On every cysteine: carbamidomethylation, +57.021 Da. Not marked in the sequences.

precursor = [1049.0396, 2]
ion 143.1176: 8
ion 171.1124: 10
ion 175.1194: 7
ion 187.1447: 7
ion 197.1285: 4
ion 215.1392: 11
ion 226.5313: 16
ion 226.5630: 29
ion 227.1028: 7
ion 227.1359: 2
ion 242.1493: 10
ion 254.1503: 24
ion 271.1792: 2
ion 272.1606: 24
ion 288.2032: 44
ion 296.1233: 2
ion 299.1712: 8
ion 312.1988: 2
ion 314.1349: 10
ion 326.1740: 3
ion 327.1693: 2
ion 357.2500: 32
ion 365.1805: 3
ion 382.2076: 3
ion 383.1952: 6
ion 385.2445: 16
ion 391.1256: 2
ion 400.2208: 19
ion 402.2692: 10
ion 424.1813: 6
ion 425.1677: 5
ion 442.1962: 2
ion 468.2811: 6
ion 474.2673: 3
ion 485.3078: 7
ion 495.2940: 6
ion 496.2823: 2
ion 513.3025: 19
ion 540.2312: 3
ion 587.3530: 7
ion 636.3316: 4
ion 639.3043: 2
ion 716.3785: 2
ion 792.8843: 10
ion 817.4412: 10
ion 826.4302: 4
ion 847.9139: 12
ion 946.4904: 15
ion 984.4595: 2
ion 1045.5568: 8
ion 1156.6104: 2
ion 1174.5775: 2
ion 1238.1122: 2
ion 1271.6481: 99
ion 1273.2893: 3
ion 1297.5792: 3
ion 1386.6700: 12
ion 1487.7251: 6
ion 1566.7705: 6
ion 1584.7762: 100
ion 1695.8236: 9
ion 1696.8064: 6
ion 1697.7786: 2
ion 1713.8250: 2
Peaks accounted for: 143.1176 int(GL-28), 171.1124 int(GL), 175.1194 y1, 187.1447 a2, 197.1285 b2-18, 215.1392 b2, 227.1028 int(PE), 242.1493 int(LQ), 254.1503 b3-18, 271.1792 y2-17, 272.1606 b3, 288.2032 y2, 296.1233 int(PTD-18), 299.1712 int(GLQ), 314.1349 int(PTD), 326.1740 int(PEV), 327.1693 int(QPT), 357.2500 a4, 385.2445 b4, 400.2208 int(TGLQ), 442.1962 int(QPTD), 474.2673 y4, 485.3078 a5, 495.2940 b5-18, 513.3025 b5, 540.2312 int(PTDPE), 587.3530 y5, 636.3316 y11(2+), 792.8843 y14(2+), 817.4412 y7, 826.4302 b8, 847.9139 y15-18(2+), 946.4904 y8, 1045.5568 y9, 1271.6481 y11, 1386.6700 y12, 1487.7251 y13, 1566.7705 y14-18, 1584.7762 y14
ID: LTGLQPTDPEVETELADIR
Assignment confidence: 99%
Lower-ranked matches: none
Modifications: none | Formula: C90H149N23O34 | Calculated monoisotopic mass: 2096.0637 Da | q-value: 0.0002 | Neutral mass: 2096.065 Da

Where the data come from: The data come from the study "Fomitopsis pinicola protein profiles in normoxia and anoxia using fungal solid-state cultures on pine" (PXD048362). Origin (species): Fomitopsis pinicola. The sample was digested using trypsin. For these measurements the instrument was Orbitrap Exploris 480.